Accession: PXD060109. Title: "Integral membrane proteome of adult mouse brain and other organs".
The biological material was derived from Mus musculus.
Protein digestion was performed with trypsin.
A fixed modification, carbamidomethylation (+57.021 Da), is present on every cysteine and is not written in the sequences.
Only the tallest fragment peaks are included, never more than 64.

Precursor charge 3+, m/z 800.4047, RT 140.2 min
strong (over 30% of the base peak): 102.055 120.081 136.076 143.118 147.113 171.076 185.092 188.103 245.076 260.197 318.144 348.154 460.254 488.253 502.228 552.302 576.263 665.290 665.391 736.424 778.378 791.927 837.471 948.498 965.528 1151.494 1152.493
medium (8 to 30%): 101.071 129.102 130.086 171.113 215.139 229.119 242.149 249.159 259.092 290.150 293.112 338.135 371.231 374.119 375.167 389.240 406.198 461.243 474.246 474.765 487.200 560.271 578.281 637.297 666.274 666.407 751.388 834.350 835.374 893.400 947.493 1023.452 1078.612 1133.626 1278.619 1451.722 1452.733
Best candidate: GLP(+15.99)GFP(+15.99)AYLDEELQTALYEIK (medium)
Observed mass: 2398.192 Da
Fragment annotation: 147.11 (y1) | 260.20 (y2) | 389.24 (y3) | 552.30 (y4) | 665.39 (y5) | 736.42 (y6) | 837.47 (y7) | 965.53 (y8) | 1078.61 (y9) | 1451.72 (y12) | 171.11 (b2) | 488.25 (b5) | 129.10 (y1-H2O) | 130.09 (y1-NH3) | 371.23 (y3-H2O) | 143.12 (a2) | 460.25 (a5) | 171.08 (internal-P(+15.99)G) | 185.09 (internal-P(+15.99)A) | 229.12 (internal-LD) | 242.15 (internal-LQ) | 245.08 (internal-DE) | 259.09 (internal-EE) | 293.11 (internal-YE) | 318.14 (internal-P(+15.99)GF) | 348.15 (internal-P(+15.99)AY) | 374.12 (internal-DEE) | 406.20 (internal-LYE) | 487.20 (internal-LDEE) | 502.23 (internal-P(+15.99)GFP(+15.99)A) | 576.26 (internal-P(+15.99)AYLD) | 665.29 (internal-P(+15.99)GFP(+15.99)AY) | 101.07 (immonium Q) | 102.06 (immonium E) | 120.08 (immonium F) | 136.08 (immonium Y) | 1452.73 (y12 M+1)